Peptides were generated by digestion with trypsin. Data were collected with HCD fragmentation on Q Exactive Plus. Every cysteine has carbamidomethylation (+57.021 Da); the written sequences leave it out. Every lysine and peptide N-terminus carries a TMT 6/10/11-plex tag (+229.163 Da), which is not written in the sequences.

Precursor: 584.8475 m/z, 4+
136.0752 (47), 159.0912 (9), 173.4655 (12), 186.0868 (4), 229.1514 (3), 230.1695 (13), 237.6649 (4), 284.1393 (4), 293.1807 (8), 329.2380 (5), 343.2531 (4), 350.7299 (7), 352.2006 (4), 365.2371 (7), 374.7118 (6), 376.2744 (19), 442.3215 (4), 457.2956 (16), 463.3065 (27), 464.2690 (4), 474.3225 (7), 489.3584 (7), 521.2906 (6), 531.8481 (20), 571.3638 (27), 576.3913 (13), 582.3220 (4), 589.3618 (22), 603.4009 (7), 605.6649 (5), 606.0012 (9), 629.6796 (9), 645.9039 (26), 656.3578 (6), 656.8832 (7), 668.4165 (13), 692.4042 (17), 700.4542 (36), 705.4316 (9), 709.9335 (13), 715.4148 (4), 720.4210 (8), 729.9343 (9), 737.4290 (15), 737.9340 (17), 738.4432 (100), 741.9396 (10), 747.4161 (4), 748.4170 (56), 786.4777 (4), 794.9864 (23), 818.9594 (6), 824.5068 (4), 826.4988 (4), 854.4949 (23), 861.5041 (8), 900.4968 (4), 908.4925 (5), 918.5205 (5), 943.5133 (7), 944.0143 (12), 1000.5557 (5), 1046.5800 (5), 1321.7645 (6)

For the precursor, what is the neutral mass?
2335.361 Da, where the mass equals 4 times (m/z − 1.00728).

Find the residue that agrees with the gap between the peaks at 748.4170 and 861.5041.
Spacing 113.0871 -> leucine or isoleucine (L/I), residue mass 113.0841.

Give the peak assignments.
y1 at 376.2744, y2 at 463.3065, y3 at 576.3913, y4 at 705.4316, y5²⁺ at 531.8481, y6²⁺ at 589.3618, y7²⁺ at 645.9039, y8²⁺ at 709.9335, y9²⁺ at 738.4432, y10²⁺ at 794.9864, b1 at 329.2380, b2 at 457.2956, b4 at 748.4170, b5 at 861.5041, b6 at 918.5205, b7 at 1046.5800, y9-NH3²⁺ at 729.9343, y10-NH3²⁺ at 786.4777, a4 at 720.4210, GQ internal at 186.0868, LDKE internal at 715.4148, Y immonium at 136.0752, whole tag at 230.1695

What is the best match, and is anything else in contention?
VQQYIGQLDKELSK
Chance of being right: 99%